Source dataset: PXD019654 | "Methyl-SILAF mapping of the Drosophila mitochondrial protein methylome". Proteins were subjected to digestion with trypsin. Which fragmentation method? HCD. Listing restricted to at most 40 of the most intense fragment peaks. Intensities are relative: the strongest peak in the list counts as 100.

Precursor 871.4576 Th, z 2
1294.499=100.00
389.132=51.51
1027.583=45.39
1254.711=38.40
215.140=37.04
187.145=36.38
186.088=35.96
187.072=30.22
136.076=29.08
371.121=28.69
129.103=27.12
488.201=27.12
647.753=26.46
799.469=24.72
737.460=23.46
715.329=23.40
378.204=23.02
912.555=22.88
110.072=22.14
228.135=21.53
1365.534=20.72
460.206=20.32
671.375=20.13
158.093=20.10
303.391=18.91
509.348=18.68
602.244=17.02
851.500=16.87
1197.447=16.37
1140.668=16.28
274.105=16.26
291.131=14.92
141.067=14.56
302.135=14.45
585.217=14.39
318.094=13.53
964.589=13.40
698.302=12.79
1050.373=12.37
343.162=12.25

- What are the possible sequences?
  #1 ADSDVNIDLKGPLINAS (prob. 99%)

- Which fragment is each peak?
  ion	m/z
y3+	291.131
y7+	671.375
y8+	799.469
y9+	912.555
y10+	1027.583
y11+	1140.668
y12+	1254.711
b2+	187.072
b3+	274.105
b4+	389.132
b5+	488.201
b6+	602.244
b7+	715.329
b4-H2O+	371.121
b6-NH3+	585.217
b7-NH3+	698.302
a5+	460.206
NA-CO internal	158.093
NA internal	186.088
NI internal	228.135
SDV internal	302.135
DSD internal	318.094
NID internal	343.162